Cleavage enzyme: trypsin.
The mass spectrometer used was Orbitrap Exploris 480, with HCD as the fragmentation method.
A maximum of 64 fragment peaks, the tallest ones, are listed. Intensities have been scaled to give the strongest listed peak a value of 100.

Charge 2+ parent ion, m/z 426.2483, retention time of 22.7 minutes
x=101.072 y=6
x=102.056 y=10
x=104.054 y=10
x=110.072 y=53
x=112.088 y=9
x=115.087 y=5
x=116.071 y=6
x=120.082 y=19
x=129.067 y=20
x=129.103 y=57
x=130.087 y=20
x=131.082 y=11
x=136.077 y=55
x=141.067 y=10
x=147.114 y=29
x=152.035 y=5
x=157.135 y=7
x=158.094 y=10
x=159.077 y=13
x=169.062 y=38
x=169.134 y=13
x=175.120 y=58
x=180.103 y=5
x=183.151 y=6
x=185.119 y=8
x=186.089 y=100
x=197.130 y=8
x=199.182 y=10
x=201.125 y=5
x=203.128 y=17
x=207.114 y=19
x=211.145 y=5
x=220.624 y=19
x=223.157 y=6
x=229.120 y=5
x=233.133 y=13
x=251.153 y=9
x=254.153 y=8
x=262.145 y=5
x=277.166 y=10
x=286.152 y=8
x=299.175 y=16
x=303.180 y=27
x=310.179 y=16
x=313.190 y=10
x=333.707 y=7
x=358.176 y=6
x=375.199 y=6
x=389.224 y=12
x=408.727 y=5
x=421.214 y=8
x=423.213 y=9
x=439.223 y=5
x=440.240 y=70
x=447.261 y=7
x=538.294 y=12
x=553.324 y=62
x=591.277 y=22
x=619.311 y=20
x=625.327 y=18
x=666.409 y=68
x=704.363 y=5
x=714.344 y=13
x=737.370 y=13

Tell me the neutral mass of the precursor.
Using (m/z − 1.00728) × 2, the mass is 850.482 Da.

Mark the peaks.
175.120 y1 +R, 303.180 y2 +Q, 440.240 y3 +H, 553.324 y4 +L, 277.166 y4 2+, 666.409 y5 +L, 333.707 y5 2+, 186.089 b2 +GQ, 299.175 b3 +L, 286.152 y2-NH3, 423.213 y3-NH3, 389.224 y6-NH3 2+, 169.062 b2-NH3, 158.094 a2, 223.157 int LH-CO, 251.153 int LH, 101.072 imm(Q), 110.072 imm(H), 112.088 imm(R-NH3)

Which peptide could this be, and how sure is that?
* GQLLHQR, secure, 98%

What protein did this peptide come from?
Serpin domain-containing protein (693100, A0A8R2QXL9), residues 372 to 378.

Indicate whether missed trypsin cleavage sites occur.
The peptide contains none.